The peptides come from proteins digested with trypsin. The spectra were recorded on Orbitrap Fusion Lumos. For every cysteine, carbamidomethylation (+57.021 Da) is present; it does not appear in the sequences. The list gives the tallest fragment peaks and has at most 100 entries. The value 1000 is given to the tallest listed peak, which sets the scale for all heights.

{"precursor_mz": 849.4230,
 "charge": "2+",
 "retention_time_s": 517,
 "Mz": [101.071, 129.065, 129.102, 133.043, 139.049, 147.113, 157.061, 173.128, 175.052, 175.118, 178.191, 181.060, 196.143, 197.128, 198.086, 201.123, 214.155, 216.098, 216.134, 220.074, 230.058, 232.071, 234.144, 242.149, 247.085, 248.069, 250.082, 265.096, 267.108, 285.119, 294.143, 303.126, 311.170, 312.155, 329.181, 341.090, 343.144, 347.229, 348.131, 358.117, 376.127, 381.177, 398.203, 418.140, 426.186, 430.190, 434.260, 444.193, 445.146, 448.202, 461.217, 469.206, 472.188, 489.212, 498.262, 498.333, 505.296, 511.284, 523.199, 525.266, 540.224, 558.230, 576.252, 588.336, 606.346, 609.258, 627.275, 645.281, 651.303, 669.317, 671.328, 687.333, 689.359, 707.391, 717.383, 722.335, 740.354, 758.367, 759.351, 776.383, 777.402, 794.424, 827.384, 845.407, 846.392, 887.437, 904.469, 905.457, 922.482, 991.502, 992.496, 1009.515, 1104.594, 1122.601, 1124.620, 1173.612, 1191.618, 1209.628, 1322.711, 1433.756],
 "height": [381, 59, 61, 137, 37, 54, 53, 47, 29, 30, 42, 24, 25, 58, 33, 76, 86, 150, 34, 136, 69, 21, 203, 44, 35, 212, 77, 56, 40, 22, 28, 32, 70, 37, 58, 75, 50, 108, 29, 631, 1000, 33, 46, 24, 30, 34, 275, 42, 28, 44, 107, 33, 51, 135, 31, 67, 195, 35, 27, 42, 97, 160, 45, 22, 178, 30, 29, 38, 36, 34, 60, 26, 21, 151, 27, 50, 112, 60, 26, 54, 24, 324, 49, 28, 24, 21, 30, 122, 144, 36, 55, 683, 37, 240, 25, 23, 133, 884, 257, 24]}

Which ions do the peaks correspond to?
101.071: imm(Q)
129.102: y1-H2O
133.043: a1
147.113: y1
173.128: internal IS-CO
198.086: internal SQ-H2O
201.123: internal IS
214.155: internal QI-CO
216.098: internal SQ
216.134: y2-H2O
220.074: a2
230.058: b2-H2O
234.144: y2
242.149: internal QI
248.069: b2
311.170: internal SQI-H2O
329.181: internal SQI
347.229: y3
348.131: a3
358.117: b3-H2O
376.127: b3
434.260: y4
461.217: a4
472.188: b4-NH3
489.212: b4
505.296: y5
558.230: b5-H2O
588.336: y6-H2O
606.346: y6
707.391: y7
717.383: y14-NH3^2+
777.402: y8-NH3
794.424: y8
904.469: y9-H2O
905.457: y9-NH3
922.482: y9
991.502: y10-H2O
992.496: y10-NH3
1009.515: y10
1104.594: y11-H2O
1122.601: y11
1191.618: y12-H2O
1209.628: y12
1322.711: y13
1433.756: y14-NH3

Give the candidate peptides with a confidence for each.
CSQISLSQSTTASLSK, probability 99%

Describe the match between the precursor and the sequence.
Theoretical m/z = 849.4224, thus error = +0.8 ppm.

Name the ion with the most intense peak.
The peak at m/z 376.127 is b3: the first 3 residues (CSQ), charge 1+.

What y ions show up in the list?
y1, y2, y3, y4, y5, y6, y7, y8, y9, y10, y11, y12 and y13.

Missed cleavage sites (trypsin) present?
Zero missed sites.